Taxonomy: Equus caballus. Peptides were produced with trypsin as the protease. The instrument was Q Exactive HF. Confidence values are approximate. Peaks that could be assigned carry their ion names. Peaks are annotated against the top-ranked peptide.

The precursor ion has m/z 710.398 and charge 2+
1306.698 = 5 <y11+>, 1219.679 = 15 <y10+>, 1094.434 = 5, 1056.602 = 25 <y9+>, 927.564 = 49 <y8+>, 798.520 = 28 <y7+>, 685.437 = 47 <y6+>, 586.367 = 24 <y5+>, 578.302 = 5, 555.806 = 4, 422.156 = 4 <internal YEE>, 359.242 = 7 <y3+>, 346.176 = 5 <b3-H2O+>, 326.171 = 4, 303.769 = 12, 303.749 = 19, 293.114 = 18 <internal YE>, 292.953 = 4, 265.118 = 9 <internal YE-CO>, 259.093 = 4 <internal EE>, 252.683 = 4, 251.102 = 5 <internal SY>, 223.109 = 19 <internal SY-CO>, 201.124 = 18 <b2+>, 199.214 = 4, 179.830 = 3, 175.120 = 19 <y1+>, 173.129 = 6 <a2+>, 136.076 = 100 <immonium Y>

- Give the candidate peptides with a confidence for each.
  LSYEEIVNLALR
Confidence: 0.99

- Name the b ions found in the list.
  b2.

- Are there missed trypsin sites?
  No site was missed.